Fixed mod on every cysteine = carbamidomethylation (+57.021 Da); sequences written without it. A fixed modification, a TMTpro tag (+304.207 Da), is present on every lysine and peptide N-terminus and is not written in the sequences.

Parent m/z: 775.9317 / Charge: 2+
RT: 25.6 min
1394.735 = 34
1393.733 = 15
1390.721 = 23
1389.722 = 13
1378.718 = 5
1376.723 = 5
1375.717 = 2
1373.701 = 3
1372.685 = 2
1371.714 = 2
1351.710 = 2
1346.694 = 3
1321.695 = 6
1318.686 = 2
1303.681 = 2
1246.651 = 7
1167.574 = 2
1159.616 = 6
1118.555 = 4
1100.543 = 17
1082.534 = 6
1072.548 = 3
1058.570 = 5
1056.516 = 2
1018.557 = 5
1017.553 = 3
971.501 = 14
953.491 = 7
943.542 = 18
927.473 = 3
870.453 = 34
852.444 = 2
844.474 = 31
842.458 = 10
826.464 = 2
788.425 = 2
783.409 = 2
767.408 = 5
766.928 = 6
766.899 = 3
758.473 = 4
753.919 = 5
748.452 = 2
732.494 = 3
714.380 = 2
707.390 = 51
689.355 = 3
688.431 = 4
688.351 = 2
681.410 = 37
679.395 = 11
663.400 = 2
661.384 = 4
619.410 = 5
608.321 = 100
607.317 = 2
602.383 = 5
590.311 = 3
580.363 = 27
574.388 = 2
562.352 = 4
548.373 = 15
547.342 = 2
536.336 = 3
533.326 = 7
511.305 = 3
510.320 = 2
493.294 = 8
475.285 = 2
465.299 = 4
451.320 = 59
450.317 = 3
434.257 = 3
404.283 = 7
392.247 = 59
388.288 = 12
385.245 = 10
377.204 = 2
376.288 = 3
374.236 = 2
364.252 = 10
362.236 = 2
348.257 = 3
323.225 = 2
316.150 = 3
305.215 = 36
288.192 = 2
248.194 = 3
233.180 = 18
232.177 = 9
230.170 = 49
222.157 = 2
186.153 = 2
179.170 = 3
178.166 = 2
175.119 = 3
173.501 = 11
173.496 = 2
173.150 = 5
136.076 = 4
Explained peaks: Imm-Y at 136.076, whole tag at 305.215, int TDV at 316.150, a1 at 364.252, b1 at 392.247, y1 at 451.320, a2 at 465.299, b2-18 at 475.285, b2 at 493.294, y2-18 at 562.352, y2 at 580.363, b3-18 at 590.311, b3 at 608.321, y3-18 at 663.400, a4 at 679.395, y3 at 681.410, b4 at 707.390, parent-18^2 at 766.928, y4-18 at 826.464, a5 at 842.458, y4 at 844.474, b5-18 at 852.444, b5 at 870.453, y5 at 943.542, b6-18 at 953.491, b6 at 971.501, y6 at 1058.570, a7 at 1072.548, b7-18 at 1082.534, b7 at 1100.543, y7 at 1159.616
Peptide call: STDVYTEK, 99%
Modifications: only the fixed ones
Explained intensity: 60%
Bond coverage: 7 of 7
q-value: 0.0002
Protein match: Syndecan-2 (Sdc2, P34900)
Protein positions: 127-134
Protein's organism: Rattus norvegicus
Neutral mass: 1549.849 Da
Stretches of unproven order: none

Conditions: Sample organism: Rattus norvegicus. Conditions of this sample: material: whole brain. Digestion: trypsin. Precursors were fragmented using HCD; instrument: Orbitrap Fusion.